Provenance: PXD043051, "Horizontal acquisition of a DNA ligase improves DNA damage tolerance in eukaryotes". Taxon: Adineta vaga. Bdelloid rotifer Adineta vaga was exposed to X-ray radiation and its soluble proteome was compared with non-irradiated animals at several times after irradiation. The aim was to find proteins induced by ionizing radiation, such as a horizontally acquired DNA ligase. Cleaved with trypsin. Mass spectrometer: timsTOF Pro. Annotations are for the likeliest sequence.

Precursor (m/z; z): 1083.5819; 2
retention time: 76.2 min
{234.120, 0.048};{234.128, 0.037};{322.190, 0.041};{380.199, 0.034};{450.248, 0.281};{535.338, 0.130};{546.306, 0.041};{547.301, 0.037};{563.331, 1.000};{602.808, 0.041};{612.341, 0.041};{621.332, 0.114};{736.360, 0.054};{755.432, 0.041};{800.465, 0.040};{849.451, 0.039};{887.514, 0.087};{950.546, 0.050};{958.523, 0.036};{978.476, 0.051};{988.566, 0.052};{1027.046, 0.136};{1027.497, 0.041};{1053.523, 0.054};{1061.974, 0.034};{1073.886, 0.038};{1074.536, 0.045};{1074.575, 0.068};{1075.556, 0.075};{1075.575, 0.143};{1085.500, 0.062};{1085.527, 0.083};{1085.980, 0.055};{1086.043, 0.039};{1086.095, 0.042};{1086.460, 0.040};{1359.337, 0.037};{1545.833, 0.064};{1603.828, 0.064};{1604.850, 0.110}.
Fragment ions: 621.332 (y5) | 736.360 (y6) | 849.451 (y7) | 978.476 (y8) | 1603.828 (y14) | 958.523 (y17++) | 1027.046 (y18++) | 322.190 (b3) | 450.248 (b4) | 563.331 (b5) | 887.514 (b8) | 988.566 (b9) | 1075.575 (b10) | 1545.833 (b14) | 1074.536 (y9-NH3) | 546.306 (b5-NH3) | 535.338 (a5) | 1074.575 (precursor-H2O++)
Putative peptide: IHAQLPNITSLELDYVSPR (99%)
Modified residues: none; Formula: C97H156N26O30; Calculated mass: 2165.1481 Da; Error: +0.5 ppm; Bonds covered: 12 of 18